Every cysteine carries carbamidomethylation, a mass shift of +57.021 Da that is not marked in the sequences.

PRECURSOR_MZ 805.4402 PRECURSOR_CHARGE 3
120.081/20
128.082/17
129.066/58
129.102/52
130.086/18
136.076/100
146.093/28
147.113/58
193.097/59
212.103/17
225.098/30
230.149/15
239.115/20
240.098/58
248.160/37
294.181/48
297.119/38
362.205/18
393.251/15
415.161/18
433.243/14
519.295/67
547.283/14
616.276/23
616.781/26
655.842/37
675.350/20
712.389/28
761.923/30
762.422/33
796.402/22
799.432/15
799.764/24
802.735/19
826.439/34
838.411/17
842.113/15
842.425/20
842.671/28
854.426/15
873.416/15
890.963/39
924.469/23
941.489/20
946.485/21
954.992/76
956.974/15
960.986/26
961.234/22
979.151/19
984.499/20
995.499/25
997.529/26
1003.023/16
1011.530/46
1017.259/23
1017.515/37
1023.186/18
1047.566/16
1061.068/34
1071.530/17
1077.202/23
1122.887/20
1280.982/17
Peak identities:
y1 +K	147.113
y2 +F	294.181
y3 +V	393.251
b9^2+	519.295
b12^2+ +TGD	655.842
b13^2+ +I	712.389
b14^2+ +V	761.923
b15^2+ +E	826.439
b16^2+ +E	890.963
b17^2+ +Q	954.992
b18^2+ +L	1011.530
b19^2+ +V	1061.068
y1-18	129.102
y1-17	130.086
b17-17^2+	946.485
b18-17^2+	1003.023
prec-18^3+	799.432
prec-17^3+	799.764
imm(F)	120.081
b14^2+ M+1	762.422
Sequences that fit:
1. QAPRRVITDTGDIVEEQLVFK: 99%
Molecular formula: C106H176N30O34
Monoisotopic mass: 2413.2965 Da
Intensity explained: 39%
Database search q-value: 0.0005
From protein: Zinc finger protein 184-like isoform X1 (LOC113505628, A0A7E5WUK3)
Species: Trichoplusia ni
Order taken from the database: Q1-D9, T10-D12

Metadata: Biological source: Trichoplusia ni. Sample details: strain: High Five cells; material: purified recombinant human UBR4/KCMF1/CALM1 complex with copurified insect proteins; extract: HisTrap affinity and size-exclusion purification. Enzyme used for proteolysis: trypsin. The mass spectrometer used was Orbitrap Exploris 480, with HCD as the fragmentation method.